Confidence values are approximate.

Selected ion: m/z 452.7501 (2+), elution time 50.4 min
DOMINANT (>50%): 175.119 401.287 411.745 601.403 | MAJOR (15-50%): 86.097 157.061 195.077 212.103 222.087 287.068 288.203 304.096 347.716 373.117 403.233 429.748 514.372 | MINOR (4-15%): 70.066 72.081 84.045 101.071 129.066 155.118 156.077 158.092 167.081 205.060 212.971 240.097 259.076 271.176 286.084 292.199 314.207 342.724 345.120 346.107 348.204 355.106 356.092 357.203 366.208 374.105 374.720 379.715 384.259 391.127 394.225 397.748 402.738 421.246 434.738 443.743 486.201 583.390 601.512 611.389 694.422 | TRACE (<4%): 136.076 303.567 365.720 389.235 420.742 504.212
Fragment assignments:
  175.12 y1 +R
  288.20 y2 +L
  401.29 y3 +L
  514.37 y4 +L
  601.40 y5 +S
  374.72 y6^2 +M(ox)
  157.06 b1 +(fo)-Q
  304.10 b2 +M(ox)
  391.13 b3 +S
  504.21 b4 +L
  158.09 y1-NH3
  271.18 y2-NH3
  384.26 y3-NH3
  583.39 y5-H2O
  292.20 y5-H2O^2
  342.72 y6-CH4SO^2
  365.72 y6-H2O^2
  366.21 y6-NH3^2
  240.10 b2-CH4SO
  286.08 b2-H2O
  287.07 b2-NH3
  373.12 b3-H2O
  374.11 b3-NH3
  486.20 b4-H2O
  129.07 a1
  443.74 parent-H2O^2
  314.21 internal SLL
  84.05 imm(Q-NH3)
  86.10 imm(L/I)
  101.07 imm(Q)
Proposed sequence: (fo)-QM(ox)SLLLR (fairly high)
Chemical formula: C38H69N11O12S | Error: +0.9 ppm | Explained intensity: 60% | Cleavages seen: 6 of 6 | Protein match: ATP synthase F(1) complex subunit alpha, mitochondrial (ATP5F1A, P19483) | Protein positions: 323-329 | Taxon: Bos taurus | Precursor neutral mass: 903.486 Da | Residues whose order the peaks leave open: none

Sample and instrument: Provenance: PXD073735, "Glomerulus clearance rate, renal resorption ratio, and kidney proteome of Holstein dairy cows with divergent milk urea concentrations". The biological material was derived from Bos taurus. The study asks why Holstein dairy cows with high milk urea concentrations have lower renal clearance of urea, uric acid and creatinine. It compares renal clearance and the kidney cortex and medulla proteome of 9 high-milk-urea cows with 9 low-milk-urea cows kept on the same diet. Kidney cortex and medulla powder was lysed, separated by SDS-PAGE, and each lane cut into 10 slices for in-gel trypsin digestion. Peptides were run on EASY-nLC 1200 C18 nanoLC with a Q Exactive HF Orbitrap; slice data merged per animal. Conditions of this sample: strain: German Holstein; material: kidney cortex and medulla; medium: total mixed ration, 15% crude protein. Digestion was done with trypsin. Instrument of acquisition: Q Exactive HF.